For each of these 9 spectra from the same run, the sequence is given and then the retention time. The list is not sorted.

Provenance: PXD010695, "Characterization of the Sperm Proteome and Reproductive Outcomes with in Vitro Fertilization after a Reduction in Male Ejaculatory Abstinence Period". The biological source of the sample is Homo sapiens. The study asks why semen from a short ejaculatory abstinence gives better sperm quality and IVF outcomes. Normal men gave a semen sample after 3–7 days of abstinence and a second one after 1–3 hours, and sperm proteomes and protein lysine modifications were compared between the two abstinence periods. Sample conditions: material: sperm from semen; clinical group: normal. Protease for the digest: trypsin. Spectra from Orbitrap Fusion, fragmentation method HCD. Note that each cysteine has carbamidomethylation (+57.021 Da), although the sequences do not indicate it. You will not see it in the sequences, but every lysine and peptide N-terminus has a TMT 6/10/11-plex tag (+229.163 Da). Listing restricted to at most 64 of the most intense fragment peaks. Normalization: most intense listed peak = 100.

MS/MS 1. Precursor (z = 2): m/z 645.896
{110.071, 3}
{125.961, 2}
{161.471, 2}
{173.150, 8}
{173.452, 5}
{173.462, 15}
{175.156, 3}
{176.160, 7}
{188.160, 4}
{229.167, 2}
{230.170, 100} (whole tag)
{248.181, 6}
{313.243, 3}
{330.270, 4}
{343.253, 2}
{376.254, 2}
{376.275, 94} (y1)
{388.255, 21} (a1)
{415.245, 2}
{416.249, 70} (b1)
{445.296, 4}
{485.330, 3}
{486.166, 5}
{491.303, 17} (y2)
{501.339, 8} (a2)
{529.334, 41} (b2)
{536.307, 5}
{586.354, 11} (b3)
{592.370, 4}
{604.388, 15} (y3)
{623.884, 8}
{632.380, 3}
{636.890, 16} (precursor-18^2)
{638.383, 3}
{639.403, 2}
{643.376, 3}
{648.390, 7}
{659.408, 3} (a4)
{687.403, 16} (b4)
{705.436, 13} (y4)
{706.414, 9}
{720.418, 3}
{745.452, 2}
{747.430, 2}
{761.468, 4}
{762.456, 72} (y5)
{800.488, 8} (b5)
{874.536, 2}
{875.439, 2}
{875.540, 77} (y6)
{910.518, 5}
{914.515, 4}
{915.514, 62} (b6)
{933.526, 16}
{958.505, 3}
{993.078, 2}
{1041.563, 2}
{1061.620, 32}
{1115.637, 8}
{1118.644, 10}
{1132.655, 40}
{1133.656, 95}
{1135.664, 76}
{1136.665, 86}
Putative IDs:
  WLGTLDK | very strong
RT (min): 28.8

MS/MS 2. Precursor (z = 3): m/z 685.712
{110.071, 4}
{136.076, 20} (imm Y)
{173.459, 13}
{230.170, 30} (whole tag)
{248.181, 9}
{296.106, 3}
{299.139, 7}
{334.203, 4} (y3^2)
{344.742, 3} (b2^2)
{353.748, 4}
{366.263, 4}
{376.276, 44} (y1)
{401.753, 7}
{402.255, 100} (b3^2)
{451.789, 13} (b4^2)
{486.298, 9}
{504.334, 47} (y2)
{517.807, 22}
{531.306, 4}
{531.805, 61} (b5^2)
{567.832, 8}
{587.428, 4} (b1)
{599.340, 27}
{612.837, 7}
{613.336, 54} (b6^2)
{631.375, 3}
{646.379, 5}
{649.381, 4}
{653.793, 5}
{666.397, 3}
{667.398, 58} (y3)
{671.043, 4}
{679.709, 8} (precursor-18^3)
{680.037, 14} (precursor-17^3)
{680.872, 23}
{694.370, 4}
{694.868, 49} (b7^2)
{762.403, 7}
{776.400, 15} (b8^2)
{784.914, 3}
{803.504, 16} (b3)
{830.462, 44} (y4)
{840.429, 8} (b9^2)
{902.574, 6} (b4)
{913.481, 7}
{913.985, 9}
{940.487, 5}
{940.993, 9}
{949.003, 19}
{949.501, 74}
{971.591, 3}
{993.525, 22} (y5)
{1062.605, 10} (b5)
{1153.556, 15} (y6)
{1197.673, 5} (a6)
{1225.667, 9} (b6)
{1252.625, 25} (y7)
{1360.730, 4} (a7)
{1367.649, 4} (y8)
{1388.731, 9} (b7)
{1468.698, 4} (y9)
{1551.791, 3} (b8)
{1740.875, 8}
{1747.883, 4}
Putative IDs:
  KTDVCYYYQK | very strong
RT (min): 20.5

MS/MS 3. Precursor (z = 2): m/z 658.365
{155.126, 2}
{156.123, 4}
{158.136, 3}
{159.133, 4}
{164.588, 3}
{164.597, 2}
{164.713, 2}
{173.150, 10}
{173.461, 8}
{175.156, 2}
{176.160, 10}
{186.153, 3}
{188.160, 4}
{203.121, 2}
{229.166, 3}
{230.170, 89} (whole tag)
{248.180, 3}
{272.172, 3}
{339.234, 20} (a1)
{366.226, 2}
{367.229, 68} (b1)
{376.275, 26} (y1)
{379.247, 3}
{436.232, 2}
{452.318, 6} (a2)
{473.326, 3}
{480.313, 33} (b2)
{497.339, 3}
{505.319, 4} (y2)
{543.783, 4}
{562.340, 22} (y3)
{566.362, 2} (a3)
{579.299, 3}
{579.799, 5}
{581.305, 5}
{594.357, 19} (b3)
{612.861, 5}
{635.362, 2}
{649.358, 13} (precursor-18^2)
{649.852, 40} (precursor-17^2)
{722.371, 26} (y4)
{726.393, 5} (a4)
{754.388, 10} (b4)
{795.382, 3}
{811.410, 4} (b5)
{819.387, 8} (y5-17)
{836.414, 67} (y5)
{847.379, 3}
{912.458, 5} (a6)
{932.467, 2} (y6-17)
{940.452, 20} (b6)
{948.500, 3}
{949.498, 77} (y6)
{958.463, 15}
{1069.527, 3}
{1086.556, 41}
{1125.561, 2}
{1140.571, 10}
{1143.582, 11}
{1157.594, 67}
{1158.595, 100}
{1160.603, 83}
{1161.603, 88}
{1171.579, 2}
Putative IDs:
  HLNCGEK | very strong
RT (min): 10.9

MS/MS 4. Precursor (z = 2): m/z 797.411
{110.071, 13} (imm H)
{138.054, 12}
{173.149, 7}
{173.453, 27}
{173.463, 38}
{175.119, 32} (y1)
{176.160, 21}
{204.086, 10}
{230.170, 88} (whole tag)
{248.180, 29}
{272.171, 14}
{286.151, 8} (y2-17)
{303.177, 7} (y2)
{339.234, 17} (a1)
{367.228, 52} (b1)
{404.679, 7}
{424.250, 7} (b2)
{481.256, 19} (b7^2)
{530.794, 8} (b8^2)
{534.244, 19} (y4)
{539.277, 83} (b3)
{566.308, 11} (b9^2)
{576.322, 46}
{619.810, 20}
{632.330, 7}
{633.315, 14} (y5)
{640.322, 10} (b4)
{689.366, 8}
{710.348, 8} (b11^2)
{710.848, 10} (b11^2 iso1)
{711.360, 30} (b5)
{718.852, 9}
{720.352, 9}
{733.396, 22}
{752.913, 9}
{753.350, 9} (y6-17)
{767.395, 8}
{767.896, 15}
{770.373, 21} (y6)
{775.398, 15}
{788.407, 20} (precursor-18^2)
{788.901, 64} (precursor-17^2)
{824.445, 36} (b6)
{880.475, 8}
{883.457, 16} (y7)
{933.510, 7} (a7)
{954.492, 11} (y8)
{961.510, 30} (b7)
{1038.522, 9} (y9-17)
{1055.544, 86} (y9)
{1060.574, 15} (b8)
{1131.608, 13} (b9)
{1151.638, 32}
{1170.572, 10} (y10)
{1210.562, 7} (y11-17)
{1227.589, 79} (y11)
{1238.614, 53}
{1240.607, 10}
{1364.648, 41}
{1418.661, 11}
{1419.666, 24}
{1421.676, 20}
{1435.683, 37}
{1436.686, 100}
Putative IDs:
  HGDTALHVACQR | very strong
RT (min): 10.4

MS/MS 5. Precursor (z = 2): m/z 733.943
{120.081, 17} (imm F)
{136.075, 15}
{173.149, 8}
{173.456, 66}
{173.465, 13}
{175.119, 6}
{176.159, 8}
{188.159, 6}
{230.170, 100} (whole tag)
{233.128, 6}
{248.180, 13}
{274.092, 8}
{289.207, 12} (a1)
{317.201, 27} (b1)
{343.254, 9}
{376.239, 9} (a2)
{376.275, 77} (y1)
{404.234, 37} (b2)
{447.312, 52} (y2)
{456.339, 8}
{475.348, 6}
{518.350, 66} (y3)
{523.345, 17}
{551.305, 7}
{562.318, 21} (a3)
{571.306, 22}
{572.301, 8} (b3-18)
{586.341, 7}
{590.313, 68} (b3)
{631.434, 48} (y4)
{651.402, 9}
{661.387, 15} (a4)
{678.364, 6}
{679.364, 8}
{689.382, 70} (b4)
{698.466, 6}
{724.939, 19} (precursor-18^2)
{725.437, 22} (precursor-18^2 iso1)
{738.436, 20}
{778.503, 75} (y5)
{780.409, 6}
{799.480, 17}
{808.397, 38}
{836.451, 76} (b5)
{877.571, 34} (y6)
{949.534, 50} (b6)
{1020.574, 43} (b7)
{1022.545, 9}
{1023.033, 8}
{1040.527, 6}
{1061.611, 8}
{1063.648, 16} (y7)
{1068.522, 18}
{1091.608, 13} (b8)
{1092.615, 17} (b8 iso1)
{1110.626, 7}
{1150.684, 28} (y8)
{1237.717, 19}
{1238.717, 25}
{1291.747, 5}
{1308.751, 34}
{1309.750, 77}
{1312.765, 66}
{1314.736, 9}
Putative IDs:
  SSWVFIAAK | very strong
RT (min): 30.9

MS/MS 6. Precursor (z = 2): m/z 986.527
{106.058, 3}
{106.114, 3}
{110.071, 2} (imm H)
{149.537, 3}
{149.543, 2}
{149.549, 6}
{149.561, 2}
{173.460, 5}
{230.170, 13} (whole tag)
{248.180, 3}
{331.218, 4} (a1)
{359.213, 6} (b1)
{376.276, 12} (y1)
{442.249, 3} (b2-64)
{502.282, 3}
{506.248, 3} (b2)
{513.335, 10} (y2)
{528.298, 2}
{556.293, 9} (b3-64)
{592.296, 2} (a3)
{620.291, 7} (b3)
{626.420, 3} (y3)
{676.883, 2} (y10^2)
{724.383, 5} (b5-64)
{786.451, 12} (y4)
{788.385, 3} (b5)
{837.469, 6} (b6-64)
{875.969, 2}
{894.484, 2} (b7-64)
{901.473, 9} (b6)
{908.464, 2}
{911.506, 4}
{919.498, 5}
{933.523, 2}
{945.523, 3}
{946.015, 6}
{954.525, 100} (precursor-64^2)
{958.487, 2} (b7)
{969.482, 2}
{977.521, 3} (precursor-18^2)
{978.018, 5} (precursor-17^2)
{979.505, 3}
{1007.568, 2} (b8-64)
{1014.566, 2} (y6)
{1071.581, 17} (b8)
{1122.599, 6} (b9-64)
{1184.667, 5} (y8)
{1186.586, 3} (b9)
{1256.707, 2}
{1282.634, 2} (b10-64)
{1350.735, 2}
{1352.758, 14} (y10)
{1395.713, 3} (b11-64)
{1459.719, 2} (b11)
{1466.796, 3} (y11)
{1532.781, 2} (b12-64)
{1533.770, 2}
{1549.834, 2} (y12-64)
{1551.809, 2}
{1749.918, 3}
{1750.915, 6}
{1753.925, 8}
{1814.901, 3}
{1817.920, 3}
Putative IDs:
  EM(ox)NPALGIDCLHK | very strong
RT (min): 22.1

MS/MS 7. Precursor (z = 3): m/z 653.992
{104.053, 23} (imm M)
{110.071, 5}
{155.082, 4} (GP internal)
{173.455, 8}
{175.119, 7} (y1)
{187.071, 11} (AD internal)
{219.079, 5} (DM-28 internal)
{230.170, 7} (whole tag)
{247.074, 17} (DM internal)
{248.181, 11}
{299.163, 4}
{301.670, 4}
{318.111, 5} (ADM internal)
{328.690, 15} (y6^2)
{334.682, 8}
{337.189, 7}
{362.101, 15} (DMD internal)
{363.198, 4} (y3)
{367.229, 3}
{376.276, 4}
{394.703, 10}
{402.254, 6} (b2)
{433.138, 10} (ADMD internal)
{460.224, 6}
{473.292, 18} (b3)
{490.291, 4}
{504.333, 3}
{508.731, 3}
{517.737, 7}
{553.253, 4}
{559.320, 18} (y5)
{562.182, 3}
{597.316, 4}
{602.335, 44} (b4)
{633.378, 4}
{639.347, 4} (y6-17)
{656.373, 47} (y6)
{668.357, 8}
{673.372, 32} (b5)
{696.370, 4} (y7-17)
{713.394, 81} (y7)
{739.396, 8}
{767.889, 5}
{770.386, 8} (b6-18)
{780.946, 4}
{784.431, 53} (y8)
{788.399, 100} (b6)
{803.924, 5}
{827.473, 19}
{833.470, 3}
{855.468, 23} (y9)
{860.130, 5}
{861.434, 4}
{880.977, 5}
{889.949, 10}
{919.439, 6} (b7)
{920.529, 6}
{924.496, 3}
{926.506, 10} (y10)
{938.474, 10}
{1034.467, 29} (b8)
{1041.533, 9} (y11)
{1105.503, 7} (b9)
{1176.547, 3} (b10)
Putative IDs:
  TAAEADMDAAAGPPVSTR | very strong
RT (min): 18.8

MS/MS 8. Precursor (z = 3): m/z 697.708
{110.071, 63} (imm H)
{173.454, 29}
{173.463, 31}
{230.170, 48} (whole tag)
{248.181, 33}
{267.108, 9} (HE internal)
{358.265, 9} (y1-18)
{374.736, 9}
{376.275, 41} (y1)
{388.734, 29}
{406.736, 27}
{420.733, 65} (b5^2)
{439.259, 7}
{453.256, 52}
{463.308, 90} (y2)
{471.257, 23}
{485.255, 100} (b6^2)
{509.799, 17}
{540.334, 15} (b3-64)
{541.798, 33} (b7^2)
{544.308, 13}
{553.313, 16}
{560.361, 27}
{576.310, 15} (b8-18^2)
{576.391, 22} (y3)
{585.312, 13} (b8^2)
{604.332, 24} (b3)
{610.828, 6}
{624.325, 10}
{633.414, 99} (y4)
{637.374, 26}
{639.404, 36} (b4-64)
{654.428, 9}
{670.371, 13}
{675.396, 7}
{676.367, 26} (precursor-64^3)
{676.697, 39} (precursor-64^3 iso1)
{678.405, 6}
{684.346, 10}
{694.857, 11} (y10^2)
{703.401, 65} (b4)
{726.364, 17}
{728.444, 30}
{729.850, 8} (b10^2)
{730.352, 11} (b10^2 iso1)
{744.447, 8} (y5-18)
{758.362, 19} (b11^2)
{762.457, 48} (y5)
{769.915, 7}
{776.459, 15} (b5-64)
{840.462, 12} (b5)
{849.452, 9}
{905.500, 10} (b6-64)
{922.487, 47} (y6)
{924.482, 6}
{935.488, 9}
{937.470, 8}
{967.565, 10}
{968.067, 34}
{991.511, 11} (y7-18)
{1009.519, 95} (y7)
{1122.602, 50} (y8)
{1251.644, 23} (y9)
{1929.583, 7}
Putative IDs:
  M(ox)VQVHELSCEGISK | very strong
RT (min): 20.1

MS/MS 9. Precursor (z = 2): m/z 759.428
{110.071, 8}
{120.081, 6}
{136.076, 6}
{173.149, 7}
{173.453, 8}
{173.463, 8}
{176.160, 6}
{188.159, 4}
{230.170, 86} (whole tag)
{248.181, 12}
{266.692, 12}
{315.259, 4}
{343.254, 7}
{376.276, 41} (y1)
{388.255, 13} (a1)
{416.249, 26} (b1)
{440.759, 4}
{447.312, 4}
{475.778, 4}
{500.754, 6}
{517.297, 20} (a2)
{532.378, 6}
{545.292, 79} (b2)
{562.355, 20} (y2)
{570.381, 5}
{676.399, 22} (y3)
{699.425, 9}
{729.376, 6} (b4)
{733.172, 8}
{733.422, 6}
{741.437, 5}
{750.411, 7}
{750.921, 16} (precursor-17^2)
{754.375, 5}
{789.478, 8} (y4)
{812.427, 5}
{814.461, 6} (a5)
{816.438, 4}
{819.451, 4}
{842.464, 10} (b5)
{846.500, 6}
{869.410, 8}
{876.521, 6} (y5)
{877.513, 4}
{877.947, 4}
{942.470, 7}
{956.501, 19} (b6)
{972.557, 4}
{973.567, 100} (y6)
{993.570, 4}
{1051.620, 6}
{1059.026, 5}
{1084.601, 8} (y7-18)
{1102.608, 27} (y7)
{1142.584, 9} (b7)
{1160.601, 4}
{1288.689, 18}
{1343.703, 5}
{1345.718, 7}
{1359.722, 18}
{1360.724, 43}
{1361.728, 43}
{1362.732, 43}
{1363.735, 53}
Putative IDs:
  WEPSLNWK | very strong
RT (min): 30.5